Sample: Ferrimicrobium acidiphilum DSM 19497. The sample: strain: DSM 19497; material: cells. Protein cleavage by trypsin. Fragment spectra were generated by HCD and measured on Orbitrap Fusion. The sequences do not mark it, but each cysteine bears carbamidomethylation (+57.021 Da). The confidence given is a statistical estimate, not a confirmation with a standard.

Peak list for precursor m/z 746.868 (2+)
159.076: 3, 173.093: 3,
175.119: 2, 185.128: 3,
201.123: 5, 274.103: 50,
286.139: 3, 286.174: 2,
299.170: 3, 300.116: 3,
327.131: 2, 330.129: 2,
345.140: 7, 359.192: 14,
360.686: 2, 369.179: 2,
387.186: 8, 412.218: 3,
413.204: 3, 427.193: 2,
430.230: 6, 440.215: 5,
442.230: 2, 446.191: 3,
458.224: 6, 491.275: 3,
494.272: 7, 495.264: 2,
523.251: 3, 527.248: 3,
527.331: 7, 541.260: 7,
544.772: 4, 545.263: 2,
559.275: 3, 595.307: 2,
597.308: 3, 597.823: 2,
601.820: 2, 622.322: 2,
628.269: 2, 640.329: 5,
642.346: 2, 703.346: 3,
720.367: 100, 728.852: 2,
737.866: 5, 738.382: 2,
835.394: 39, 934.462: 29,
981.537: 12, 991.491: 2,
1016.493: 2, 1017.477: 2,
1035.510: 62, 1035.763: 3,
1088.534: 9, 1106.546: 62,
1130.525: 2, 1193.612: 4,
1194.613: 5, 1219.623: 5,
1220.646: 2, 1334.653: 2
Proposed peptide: TGDIATVDPEGYVR (prob. 99%)
Formula: C64H101N17O24 | Monoisotopic mass: 1491.7205 Da | Matched intensity: 82% | Cleavages seen: 9 of 13 | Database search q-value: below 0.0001 | Organism: Ferrimicrobium acidiphilum | Measured neutral mass: 1491.721 Da | Stretches of unproven order: T1-G2, P9-E10, G11-V13
Identified fragments: 720.367 [y6+]; 1035.510 [y9+]; 1106.546 [y10+]; 274.103 [b3+]; 835.394 [y7+]; 934.462 [y8+]; 359.192 [a4+]; 1088.534 [y10-H2O+]; 387.186 [b4+]; 541.260 [b6-H2O+]; 494.272 [y4+]; 458.224 [b5+]; 430.230 [a5+]; 640.329 [b7-H2O+]; 1219.623 [y11+]; 440.215 [b5-H2O+]; 737.866 [prec-H2O++]; 201.123 [int TV]; 544.772 [y10-H2O++]; 159.076 [b2+]; 185.128 [int IA]; 559.275 [b6+]; 703.346 [y6-NH3+]; 173.093 [int AT]; 413.204 [int TVDP]; 286.139 [int GDI]; 369.179 [b4-H2O+]; 175.119 [y1+]; 1334.653 [y12+]; 545.263 [y10-NH3++]; 286.174 [int IAT]